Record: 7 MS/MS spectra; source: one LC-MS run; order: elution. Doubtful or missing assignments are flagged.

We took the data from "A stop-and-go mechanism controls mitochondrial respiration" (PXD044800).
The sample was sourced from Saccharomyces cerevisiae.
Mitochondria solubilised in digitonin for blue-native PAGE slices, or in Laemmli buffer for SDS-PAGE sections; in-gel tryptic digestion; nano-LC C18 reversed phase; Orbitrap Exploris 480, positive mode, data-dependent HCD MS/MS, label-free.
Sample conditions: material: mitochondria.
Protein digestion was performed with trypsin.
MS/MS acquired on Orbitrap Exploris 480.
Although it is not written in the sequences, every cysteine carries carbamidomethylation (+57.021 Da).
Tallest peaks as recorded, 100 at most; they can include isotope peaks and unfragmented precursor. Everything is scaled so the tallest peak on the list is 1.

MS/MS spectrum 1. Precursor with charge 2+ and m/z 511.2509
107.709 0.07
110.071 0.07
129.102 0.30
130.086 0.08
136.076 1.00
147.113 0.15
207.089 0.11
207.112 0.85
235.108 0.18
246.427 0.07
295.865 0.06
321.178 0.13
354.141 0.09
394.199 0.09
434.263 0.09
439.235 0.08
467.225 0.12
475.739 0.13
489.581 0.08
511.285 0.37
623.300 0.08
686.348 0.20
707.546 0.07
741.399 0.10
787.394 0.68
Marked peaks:
m/z 147.11: y1 +K
m/z 321.18: y3 +SS
m/z 434.26: y4 +L
m/z 686.35: y6 +S[Formyl]H
m/z 787.39: y7 +T
m/z 394.20: y7²⁺
m/z 475.74: y8²⁺ +Y
m/z 235.11: b2 +AY
m/z 129.10: y1-H2O
m/z 130.09: y1-NH3
m/z 467.23: y8-NH3²⁺
m/z 207.11: a2
m/z 354.14: internal TS[Formyl]H
m/z 110.07: imm H
m/z 136.08: imm Y
Candidates:
- AYTS[Formyl]HLSSK (confidence 85%)
- another sequence or form (confidence 15%)
Explained intensity: 79%; Cleavages seen: 6 of 8; Observed mass: 1020.487 Da; Residues the ladder does not order: S4-H5

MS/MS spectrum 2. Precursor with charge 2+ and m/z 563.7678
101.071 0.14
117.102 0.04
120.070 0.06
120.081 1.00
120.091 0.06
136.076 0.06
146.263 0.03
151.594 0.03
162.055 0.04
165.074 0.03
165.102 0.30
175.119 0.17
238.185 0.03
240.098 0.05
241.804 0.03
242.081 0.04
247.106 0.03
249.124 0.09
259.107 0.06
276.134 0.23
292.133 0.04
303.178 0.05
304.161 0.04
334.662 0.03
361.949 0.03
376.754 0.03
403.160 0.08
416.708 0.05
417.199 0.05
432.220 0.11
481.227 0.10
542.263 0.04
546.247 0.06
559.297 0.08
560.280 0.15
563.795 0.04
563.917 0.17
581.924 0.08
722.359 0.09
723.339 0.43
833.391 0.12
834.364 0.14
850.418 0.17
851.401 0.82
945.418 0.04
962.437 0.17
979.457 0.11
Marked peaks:
m/z 175.12: y1 +R
m/z 303.18: y2 +Q
m/z 432.22: y3 +Q[Deamidated]
m/z 560.28: y4 +Q
m/z 723.34: y5 +Y
m/z 851.40: y6 +Q
m/z 979.46: y7 +Q
m/z 276.13: b2 +FQ
m/z 834.36: y6-NH3
m/z 962.44: y7-NH3
m/z 259.11: b2-NH3
m/z 101.07: imm Q
m/z 120.08: imm F
m/z 136.08: imm Y
Candidates:
- FQQYQQ[Deamidated]QR (confidence 50%)
- FQQYQQQ[Deamidated]R (confidence 45%)
Localization is not certain.
Observed mass: 1125.521 Da

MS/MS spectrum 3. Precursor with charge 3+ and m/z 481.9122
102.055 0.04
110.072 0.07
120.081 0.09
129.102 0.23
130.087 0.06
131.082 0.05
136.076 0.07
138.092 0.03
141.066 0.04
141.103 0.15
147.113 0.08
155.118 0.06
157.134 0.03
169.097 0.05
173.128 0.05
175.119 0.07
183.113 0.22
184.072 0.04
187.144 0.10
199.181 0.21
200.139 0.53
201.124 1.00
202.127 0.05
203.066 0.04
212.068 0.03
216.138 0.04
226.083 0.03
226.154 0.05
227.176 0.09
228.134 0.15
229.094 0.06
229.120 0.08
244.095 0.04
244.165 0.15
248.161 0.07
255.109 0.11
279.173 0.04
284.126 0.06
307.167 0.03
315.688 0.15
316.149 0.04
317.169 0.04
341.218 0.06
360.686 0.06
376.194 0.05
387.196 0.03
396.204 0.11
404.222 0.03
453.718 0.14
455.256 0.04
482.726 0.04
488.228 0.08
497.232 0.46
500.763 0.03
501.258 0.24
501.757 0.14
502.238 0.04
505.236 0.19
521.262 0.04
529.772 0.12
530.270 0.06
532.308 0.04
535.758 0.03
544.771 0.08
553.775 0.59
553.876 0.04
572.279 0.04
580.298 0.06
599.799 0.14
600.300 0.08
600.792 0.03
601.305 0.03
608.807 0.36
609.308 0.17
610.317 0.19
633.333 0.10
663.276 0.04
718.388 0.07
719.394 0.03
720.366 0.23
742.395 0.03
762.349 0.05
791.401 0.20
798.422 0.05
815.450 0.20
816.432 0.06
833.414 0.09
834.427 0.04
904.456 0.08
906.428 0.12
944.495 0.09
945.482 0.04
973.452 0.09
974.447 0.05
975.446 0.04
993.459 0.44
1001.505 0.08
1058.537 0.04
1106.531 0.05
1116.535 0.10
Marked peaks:
m/z 147.11: y1 +K
m/z 138.09: y2²⁺ +Q
m/z 532.31: y4 +KE
m/z 718.39: y5 +W
m/z 833.41: y6 +N[Deamidated]
m/z 904.46: y7 +A
m/z 1001.51: y8 +P
m/z 501.26: y8²⁺
m/z 229.09: b2 +NN
m/z 129.10: y1-H2O
m/z 130.09: y1-NH3
m/z 599.80: y10-NH3²⁺
m/z 212.07: b2-NH3
m/z 102.06: imm E
m/z 501.76: y8²⁺ 13C
m/z 600.30: y10-NH3²⁺ 13C
m/z 719.39: y5 13C
Candidates:
- NNTIPAN[Deamidated]WKEQK (confidence 90%)
Explained intensity: 14%; Cleavages seen: 8 of 11; Observed mass: 1442.715 Da; Residues the ladder does not order: T3-I4, K9-E10

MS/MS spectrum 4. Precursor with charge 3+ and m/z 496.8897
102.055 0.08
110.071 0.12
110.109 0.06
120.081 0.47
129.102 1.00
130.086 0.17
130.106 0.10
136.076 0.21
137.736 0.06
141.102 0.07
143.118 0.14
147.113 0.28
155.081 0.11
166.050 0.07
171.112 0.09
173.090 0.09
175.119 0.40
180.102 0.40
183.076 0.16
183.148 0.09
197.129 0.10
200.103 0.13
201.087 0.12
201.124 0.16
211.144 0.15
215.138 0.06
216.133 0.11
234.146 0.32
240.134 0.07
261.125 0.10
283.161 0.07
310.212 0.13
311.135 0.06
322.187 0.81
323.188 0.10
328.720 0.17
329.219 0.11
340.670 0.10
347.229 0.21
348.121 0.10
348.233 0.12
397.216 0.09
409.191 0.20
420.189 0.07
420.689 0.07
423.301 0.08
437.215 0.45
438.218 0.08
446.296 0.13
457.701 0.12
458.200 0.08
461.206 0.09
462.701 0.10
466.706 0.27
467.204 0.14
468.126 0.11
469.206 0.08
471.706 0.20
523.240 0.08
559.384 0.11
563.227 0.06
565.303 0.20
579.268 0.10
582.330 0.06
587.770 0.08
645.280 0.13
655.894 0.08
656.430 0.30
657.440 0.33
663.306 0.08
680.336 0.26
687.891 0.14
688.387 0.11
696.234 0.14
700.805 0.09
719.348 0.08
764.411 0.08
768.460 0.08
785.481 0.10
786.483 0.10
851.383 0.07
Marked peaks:
m/z 175.12: y1 +R
m/z 322.19: y2 +F
m/z 437.22: y3 +D
m/z 565.30: y4 +K
m/z 283.16: y4²⁺
m/z 680.34: y5 +D
m/z 340.67: y5²⁺
m/z 397.22: y6²⁺ +I
m/z 466.71: y7²⁺ +D[Cation:Al]
m/z 523.24: y8²⁺ +L
m/z 587.77: y9²⁺ +E
m/z 645.28: y10²⁺ +D
m/z 200.10: b2 +AQ
m/z 696.23: b6
m/z 420.19: y3-NH3
m/z 663.31: y5-NH3
m/z 457.70: y7-H2O²⁺
m/z 579.27: y9-NH3²⁺
m/z 700.81: y11-NH3²⁺
m/z 183.08: b2-NH3
m/z 102.06: imm E
m/z 120.08: imm F
m/z 323.19: y2 13C
m/z 438.22: y3 13C
m/z 458.20: y7-H2O²⁺ 13C
m/z 467.20: y7²⁺ 13C
Candidates:
- AQDELDIDKDFR and an aluminium ion in place of three protons (+23.958 Da), position not fixed by the fragments (confidence 90%)
Observed mass: 1487.647 Da

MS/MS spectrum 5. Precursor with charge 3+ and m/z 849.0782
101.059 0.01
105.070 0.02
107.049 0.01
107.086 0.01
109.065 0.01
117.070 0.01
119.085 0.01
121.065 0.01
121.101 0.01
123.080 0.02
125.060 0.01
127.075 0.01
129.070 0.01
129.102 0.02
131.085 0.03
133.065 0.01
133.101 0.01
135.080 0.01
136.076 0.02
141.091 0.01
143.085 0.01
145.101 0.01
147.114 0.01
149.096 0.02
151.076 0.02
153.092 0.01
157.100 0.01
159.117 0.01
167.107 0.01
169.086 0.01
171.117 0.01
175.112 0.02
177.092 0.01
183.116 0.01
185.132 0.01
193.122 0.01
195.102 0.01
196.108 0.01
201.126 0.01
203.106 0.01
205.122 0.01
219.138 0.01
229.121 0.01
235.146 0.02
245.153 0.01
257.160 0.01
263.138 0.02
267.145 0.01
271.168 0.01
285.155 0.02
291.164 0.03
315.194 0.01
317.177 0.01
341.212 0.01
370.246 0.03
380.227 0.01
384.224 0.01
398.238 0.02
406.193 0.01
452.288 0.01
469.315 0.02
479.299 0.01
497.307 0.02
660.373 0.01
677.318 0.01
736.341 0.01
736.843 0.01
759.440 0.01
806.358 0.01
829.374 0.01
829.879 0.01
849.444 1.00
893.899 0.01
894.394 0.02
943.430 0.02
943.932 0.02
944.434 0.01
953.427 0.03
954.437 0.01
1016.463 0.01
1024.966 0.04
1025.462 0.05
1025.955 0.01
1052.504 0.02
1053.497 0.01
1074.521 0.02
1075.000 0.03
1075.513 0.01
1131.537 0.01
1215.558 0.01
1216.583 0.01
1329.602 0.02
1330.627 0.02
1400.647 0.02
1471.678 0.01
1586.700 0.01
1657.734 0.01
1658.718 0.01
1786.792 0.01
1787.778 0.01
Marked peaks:
m/z 147.11: y1 +K
m/z 291.16: y3 +GS
m/z 406.19: y4 +D
m/z 677.32: y6 +RD
m/z 806.36: y7 +E
m/z 953.43: y8 +F
m/z 1052.50: y9 +V
m/z 1215.56: y10 +Y
m/z 1329.60: y11 +N
m/z 1400.65: y12 +A
m/z 1471.68: y13 +A
m/z 736.34: y13²⁺
m/z 1586.70: y14 +D
m/z 1657.73: y15 +A
m/z 829.37: y15²⁺
m/z 1786.79: y16 +E
m/z 893.90: y16²⁺
m/z 943.43: y17²⁺ +V
m/z 1024.97: y18²⁺ +Y
m/z 157.10: b1 +[Formyl]-K
m/z 285.16: b3 +GA
m/z 398.24: b4 +L
m/z 497.31: b5 +V
m/z 660.37: b6 +Y
m/z 759.44: b7 +V
m/z 380.23: b7²⁺
m/z 109.07: y2-NH3²⁺
m/z 1016.46: y18-NH3²⁺
m/z 196.11: b2-H2O
m/z 267.15: b3-H2O
m/z 479.30: b5-H2O
m/z 129.10: a1
m/z 257.16: a3
m/z 370.25: a4
m/z 469.32: a5
m/z 235.15: internal VY-CO
m/z 263.14: internal VY
m/z 136.08: imm Y
m/z 736.84: y13²⁺ 13C
m/z 829.88: y15²⁺ 13C
m/z 894.39: y16²⁺ 13C
m/z 943.93: y17²⁺ 13C
m/z 944.43: y17²⁺ 13C2
m/z 954.44: y8 13C
m/z 1025.46: y18²⁺ 13C
m/z 1025.96: y18²⁺ 13C2
Candidates:
- [Formyl]-KGALVYVEADAANYVFERDDGSK (confidence 85%)
- K[Formyl]GALVYVEADAANYVFERDDGSK (confidence 5%)
Localization is not certain.
Explained intensity: 32%; Cleavages seen: 19 of 22; Observed mass: 2544.213 Da; Residues the ladder does not order: G2-A3, R18-D19, G21-S22

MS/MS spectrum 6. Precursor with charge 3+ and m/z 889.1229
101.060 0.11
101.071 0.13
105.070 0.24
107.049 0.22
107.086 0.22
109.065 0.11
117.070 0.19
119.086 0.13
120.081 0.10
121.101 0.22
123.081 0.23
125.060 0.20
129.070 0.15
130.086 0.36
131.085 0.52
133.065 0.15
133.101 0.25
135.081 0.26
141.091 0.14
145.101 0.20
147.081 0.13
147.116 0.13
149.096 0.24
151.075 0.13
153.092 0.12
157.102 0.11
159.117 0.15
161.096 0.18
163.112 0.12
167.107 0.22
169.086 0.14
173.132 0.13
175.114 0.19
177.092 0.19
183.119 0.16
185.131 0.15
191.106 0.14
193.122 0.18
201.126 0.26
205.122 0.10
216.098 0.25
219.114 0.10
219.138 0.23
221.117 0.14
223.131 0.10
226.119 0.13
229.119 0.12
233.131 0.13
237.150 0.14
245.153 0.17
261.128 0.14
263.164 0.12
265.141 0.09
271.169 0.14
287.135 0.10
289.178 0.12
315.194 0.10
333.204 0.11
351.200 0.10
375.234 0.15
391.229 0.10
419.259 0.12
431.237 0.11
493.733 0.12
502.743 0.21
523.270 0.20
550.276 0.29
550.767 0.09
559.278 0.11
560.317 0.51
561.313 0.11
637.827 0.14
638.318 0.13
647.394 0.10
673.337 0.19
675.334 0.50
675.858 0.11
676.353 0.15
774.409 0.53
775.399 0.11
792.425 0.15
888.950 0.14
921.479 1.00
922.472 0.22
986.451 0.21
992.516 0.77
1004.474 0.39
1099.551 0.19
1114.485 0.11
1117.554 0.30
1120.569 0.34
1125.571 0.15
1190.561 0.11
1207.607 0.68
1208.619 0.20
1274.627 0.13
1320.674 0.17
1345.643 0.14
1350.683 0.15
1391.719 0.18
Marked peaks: none made
Candidates: none found
Observed mass: 2664.347 Da

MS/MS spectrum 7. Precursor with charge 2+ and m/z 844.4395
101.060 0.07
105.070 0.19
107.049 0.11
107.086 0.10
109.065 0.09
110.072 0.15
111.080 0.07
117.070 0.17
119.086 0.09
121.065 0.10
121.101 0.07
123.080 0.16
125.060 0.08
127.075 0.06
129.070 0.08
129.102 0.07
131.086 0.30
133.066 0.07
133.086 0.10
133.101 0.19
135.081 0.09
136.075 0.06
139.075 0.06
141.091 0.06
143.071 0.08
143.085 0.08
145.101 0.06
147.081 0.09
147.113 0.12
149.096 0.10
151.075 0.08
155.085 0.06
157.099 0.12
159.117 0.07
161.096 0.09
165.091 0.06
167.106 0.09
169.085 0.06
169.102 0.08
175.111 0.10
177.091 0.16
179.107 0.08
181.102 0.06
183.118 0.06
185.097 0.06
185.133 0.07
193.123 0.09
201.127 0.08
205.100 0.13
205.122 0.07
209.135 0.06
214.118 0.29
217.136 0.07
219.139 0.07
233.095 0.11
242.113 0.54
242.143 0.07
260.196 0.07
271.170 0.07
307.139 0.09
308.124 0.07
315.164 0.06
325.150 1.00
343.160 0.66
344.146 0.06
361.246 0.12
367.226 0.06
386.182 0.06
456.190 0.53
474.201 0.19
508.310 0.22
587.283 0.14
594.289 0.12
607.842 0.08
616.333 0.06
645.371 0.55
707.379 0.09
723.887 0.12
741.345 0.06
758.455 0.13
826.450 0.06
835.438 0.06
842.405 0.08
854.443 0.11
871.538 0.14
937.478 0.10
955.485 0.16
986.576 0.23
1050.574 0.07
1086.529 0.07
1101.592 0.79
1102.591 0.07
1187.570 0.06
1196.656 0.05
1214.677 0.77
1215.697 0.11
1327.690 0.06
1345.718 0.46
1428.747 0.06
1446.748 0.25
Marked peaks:
m/z 147.11: y1 +K
m/z 260.20: y2 +L
m/z 361.25: y3 +T
m/z 508.31: y4 +F
m/z 645.37: y5 +H
m/z 758.46: y6 +I
m/z 871.54: y7 +L
m/z 1101.59: y9 +DD
m/z 1214.68: y10 +I
m/z 607.84: y10²⁺
m/z 1345.72: y11 +M
m/z 723.89: y12²⁺ +T
m/z 242.11: b2 +[Formyl]-NV
m/z 343.16: b3 +T
m/z 474.20: b4 +M
m/z 587.28: b5 +I
m/z 129.10: y1-H2O
m/z 1196.66: y10-H2O
m/z 1428.75: y12-H2O
m/z 325.15: b3-H2O
m/z 456.19: b4-H2O
m/z 214.12: a2
m/z 315.16: a3
m/z 835.44: p-H2O²⁺
m/z 205.10: internal TM-CO
m/z 233.10: internal TM
m/z 344.15: internal IDD
m/z 386.18: internal HFT
m/z 110.07: imm H
m/z 1102.59: y9 13C
Candidates:
- [Formyl]-NVTMIDDLIHFTLK (confidence 90%)
Explained intensity: 54%; Cleavages seen: 11 of 13; Observed mass: 1686.864 Da; Residues the ladder does not order: N1-V2